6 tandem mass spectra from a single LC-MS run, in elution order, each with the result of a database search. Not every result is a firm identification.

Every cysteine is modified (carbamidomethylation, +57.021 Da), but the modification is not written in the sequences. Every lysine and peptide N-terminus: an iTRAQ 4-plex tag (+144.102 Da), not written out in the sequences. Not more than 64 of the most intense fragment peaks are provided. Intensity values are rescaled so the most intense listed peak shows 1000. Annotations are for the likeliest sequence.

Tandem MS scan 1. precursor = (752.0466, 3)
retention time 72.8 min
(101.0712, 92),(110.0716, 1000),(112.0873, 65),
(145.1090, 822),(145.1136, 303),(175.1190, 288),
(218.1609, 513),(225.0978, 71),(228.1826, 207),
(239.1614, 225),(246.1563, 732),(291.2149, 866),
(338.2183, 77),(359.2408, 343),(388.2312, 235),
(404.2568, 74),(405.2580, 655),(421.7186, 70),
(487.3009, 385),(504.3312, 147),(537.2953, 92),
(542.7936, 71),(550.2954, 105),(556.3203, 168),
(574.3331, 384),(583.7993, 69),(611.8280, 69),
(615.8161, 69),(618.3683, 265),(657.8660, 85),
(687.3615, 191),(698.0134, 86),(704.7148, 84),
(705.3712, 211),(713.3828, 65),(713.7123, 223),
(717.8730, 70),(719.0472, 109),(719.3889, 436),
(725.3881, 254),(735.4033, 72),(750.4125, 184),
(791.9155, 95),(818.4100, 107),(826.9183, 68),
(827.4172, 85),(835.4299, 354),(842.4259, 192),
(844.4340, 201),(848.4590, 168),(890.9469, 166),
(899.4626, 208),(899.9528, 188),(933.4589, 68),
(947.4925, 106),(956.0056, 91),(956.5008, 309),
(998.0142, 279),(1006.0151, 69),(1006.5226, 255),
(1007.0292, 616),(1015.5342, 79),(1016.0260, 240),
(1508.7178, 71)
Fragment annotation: y1 = 291.2149, y2 = 405.2580, y3 = 504.3312, y4 = 618.3683, y6 = 848.4590, b1 = 246.1563, b2 = 359.2408, b3 = 487.3009, b4 = 574.3331, b5 = 705.3712, b6 = 842.4259, b6^2 = 421.7186, y2-17 = 388.2312, y8-98^2 = 537.2953, y10-98^2 = 657.8660, y12-98^2 = 791.9155, y13-98^2 = 835.4299, y14-98^2 = 899.4626, y15-98^2 = 956.0056, b4-18 = 556.3203, b5-18 = 687.3615, b9-17^2 = 611.8280, b13-98^2 = 826.9183, a1 = 218.1609, parent-98^3 = 719.3889, Imm-Q = 101.0712, Imm-H = 110.0716, Imm-R-17 = 112.0873, tag ion = 145.1090, b13-98^2 M+1 = 827.4172
Call: TIQSMHLQRS[+79.9663]TENVNK (0.95)
Molecular formula: C85[13C]6H157N28[15N]2O32PS; Bonds covered: 11 of 15; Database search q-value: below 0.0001; Organism: Mus musculus

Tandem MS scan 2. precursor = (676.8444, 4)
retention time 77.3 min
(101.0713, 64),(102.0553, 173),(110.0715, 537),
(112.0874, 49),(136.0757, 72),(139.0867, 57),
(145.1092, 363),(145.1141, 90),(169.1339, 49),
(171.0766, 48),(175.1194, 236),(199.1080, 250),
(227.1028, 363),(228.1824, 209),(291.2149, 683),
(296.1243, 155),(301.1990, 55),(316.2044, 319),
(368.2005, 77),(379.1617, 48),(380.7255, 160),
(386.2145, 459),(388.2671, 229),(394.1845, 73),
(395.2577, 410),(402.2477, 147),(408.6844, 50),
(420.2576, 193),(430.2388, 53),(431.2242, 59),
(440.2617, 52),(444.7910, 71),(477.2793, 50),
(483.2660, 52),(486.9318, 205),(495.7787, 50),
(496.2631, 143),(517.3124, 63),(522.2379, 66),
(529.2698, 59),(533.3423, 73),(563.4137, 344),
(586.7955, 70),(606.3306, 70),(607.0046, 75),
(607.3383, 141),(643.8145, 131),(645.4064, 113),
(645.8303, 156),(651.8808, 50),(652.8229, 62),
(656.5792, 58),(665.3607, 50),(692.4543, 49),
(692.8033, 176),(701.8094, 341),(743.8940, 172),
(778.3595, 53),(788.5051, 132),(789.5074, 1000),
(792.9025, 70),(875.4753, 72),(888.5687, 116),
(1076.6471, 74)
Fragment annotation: y1 = 291.2149, y2 = 563.4137, y3 = 692.4543, y4 = 789.5074, y4^2 = 395.2577, y5 = 888.5687, y5^2 = 444.7910, y7 = 1076.6471, y9^2 = 651.8808, b8^2 = 522.2379, b12^2 = 701.8094, b3-98 = 386.2145, b4-98 = 483.2660, b12-98^2 = 652.8229, b12-18^2 = 692.8033, internal-PE-28 = 199.1080, internal-PE = 227.1028, internal-EK = 402.2477, Imm-E = 102.0553, Imm-H = 110.0715, tag ion = 145.1092
Call: ATS[+79.9663]PPHLDGTSNPESTVPEKK (0.85); else AT[+79.9663]SPPHLDGTSNPESTVPEKK (0.10)
Positional isomers that this scan does not fully resolve.
Molecular formula: C105[13C]9H187N29[15N]3O41P; Bonds covered: 8 of 20; Organism: Mus musculus

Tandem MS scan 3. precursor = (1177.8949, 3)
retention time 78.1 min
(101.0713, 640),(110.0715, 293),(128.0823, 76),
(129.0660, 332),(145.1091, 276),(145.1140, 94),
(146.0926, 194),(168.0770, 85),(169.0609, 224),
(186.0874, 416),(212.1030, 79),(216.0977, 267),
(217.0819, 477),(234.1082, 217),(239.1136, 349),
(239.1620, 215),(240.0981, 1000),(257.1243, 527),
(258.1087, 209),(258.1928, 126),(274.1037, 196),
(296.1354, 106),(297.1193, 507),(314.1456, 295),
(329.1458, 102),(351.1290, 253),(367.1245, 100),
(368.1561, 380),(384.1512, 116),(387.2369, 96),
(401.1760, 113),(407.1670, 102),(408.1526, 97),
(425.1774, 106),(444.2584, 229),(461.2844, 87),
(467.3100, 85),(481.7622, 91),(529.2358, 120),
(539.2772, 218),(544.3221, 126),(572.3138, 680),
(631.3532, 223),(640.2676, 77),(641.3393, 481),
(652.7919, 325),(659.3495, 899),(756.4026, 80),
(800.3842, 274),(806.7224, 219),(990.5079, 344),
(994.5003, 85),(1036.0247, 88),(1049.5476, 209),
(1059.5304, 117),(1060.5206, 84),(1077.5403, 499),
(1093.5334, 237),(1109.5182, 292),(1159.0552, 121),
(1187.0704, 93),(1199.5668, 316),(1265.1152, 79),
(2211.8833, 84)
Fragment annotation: y2 = 234.1082, b1 = 258.1928, b2 = 387.2369, b3 = 444.2584, b4 = 572.3138, b5 = 659.3495, b6 = 756.4026, b8 = 990.5079, b9 = 1077.5403, b9^2 = 539.2772, b17^2 = 1036.0247, b18^2 = 1093.5334, b21^2 = 1265.1152, y2-18 = 216.0977, y2-17 = 217.0819, y3-17 = 274.1037, y4-18 = 401.1760, y5-18 = 529.2358, y11-18 = 1199.5668, b5-18 = 641.3393, b9-18 = 1059.5304, b9-17 = 1060.5206, a4 = 544.3221, a5 = 631.3532, a9 = 1049.5476, internal-GQ = 186.0874, internal-EQ-18 = 240.0981, internal-QQ = 257.1243, internal-EQ = 258.1087, internal-QQG = 314.1456, internal-QAE = 329.1458, internal-PPK = 467.3100, Imm-Q = 101.0713, Imm-H = 110.0715, tag ion = 145.1091
Call: LEGQSPPHSPPKGPEEDDETIQAEQQQGQS (0.90)
Molecular formula: C142[13C]6H231N41[15N]2O57; Bonds covered: 12 of 29; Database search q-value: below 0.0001; Organism: Mus musculus

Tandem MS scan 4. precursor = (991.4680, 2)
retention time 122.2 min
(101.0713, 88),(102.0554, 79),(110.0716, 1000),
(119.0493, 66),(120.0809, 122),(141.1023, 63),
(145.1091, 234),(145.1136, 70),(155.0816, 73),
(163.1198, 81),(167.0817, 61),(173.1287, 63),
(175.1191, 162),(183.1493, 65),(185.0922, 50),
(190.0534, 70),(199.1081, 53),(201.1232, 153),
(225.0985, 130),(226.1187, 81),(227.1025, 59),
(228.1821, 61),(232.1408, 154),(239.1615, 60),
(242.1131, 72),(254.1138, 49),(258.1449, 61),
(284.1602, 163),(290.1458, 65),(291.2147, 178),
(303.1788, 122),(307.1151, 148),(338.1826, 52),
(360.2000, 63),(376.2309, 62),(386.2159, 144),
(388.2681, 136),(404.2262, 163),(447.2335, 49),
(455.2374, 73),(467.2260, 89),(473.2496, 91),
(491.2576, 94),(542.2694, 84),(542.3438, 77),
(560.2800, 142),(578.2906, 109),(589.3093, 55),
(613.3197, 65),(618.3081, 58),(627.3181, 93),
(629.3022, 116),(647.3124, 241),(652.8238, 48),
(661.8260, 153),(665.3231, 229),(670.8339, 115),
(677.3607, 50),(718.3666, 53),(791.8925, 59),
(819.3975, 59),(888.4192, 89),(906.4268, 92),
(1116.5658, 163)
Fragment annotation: b1 = 232.1408, b2 = 303.1788, b3 = 404.2262, b4 = 491.2576, b5 = 578.2906, b6 = 665.3231, b8 = 819.3975, b9 = 906.4268, b11 = 1116.5658, b12^2 = 627.3181, y2-18 = 201.1232, b3-18 = 386.2159, b4-18 = 473.2496, b5-18 = 560.2800, b6-18 = 647.3124, b9-18 = 888.4192, b12-18^2 = 618.3081, b13-98^2 = 661.8260, b14-98^2 = 718.3666, a3 = 376.2309, internal-PG = 155.0816, internal-SP-18 = 167.0817, internal-SP = 185.0922, internal-SPG = 242.1131, internal-PGSPLH = 589.3093, Imm-E = 102.0554, Imm-H = 110.0716, tag ion = 145.1091
Call: SATSSSPGSPLHS[+79.9663]LETSL (0.70); else SATSSSPGSPIHSLETS[+79.9663]L (0.20); else SATSSSPGSPIHS[+79.9663]LETSL (0.05)

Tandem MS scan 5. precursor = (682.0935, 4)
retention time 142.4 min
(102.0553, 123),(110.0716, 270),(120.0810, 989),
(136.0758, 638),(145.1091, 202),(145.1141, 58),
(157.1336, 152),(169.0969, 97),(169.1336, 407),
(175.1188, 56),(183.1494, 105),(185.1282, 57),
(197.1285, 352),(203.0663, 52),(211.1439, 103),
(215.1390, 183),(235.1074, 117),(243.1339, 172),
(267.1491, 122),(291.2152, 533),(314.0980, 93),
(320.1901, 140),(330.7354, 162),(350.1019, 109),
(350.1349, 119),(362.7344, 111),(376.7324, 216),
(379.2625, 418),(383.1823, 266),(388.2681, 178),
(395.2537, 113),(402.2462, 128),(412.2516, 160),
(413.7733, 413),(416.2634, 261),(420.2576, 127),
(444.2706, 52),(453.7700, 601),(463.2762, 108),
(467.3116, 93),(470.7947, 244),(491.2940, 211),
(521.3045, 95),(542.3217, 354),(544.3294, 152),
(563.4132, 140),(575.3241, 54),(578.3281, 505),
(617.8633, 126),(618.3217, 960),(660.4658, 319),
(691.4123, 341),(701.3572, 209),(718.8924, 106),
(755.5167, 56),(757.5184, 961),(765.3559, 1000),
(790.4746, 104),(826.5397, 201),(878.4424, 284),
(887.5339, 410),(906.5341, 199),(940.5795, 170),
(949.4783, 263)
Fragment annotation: y1 = 291.2152, y2 = 563.4132, y3 = 660.4658, y3^2 = 330.7354, y4 = 757.5184, y4^2 = 379.2625, b3 = 416.2634, b5 = 618.3217, b6 = 765.3559, b7 = 878.4424, b8 = 949.4783, y5-98 = 826.5397, y5-98^2 = 413.7733, y6-98 = 940.5795, y6-98^2 = 470.7947, y7-98^2 = 544.3294, y8-98^2 = 617.8633, y10-98^2 = 718.8924, b6-64 = 701.3572, a3 = 388.2681, internal-LA-28 = 157.1336, internal-LA = 185.1282, internal-SD = 203.0663, internal-LE-28 = 215.1390, internal-LE = 243.1339, internal-SDM[+15.9949] = 350.1019, internal-SDF = 350.1349, internal-PPK = 467.3116, Imm-E = 102.0553, Imm-F = 120.0810, tag ion = 145.1091
Call: TGLSDM[+15.9949]LALESDFFNS[+79.9663]PPKK (0.99)
Molecular formula: C110[13C]9H190N26[15N]3O39PS; Bonds covered: 9 of 19; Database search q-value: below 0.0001; Organism: Mus musculus
Looks chimeric with: IHFPLATYAPVISAEK, charge 3, m/z 682.39; its peaks: b2 = 395.2537, y2 = 420.2576, y3 = 491.2940, b3 = 542.3217, y4 = 578.3281, y5 = 691.4123, y6 = 790.4746, y7 = 887.5339

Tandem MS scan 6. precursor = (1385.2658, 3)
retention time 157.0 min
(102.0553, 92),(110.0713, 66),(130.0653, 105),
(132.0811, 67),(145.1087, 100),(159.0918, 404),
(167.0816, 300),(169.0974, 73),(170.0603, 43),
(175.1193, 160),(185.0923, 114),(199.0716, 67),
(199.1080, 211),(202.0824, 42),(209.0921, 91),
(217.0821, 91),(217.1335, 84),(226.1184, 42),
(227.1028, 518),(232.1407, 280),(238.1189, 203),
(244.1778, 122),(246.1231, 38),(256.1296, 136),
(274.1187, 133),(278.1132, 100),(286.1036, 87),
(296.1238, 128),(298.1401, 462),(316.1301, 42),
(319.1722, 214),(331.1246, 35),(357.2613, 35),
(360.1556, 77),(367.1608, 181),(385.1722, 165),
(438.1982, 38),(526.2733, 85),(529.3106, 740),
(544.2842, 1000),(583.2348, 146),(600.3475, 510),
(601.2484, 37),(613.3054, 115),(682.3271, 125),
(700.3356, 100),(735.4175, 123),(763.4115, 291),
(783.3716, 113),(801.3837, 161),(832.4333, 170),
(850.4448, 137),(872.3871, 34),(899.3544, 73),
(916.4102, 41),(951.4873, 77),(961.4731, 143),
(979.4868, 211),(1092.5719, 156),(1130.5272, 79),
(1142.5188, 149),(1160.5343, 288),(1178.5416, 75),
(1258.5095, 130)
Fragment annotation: y1 = 175.1193, y2 = 232.1407, y3 = 319.1722, y5 = 544.2842, y8 = 899.3544, y11 = 1258.5095, b1 = 244.1778, b2 = 357.2613, b4 = 529.3106, b5 = 600.3475, b6 = 763.4115, b7 = 850.4448, b8 = 979.4868, b9 = 1092.5719, y5-18 = 526.2733, y6-98 = 613.3054, y7-98 = 700.3356, y8-98 = 801.3837, y9-98 = 916.4102, y11-98 = 1160.5343, b7-18 = 832.4333, b8-18 = 961.4731, a6 = 735.4175, a8 = 951.4873, internal-PS-18 = 167.0816, internal-AP = 169.0974, internal-PS = 185.0923, internal-SE-18 = 199.0716, internal-EP-28 = 199.1080, internal-NS = 202.0824, internal-EP-18 = 209.0921, internal-SE = 217.0821, internal-PQ = 226.1184, internal-EP = 227.1028, internal-PSA-18 = 238.1189, internal-SW-28 = 246.1231, internal-PSA = 256.1296, internal-SW = 274.1187, internal-APE = 298.1401, internal-WE = 316.1301, internal-SEN = 331.1246, internal-PFD = 360.1556, internal-EPSA = 385.1722, internal-PEASSE = 601.2484, Imm-E = 102.0553, Imm-W = 159.0918, tag ion = 145.1087
Call: VLGDAYSELSENSESWEPSAPEASSEPFDTSS[+79.9663]PQSGR (0.90)
Molecular formula: C170[13C]3H258N44[15N]O72P; Bonds covered: 14 of 36; Organism: Mus musculus

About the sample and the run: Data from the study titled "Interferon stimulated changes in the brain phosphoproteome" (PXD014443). Sample species: Mus musculus. Experimental condition: material: primary astrocytes; extract: singly phosphorylated peptides; fraction: 2. The peptides result from digestion with trypsin. Mass spectrometer: Q Exactive.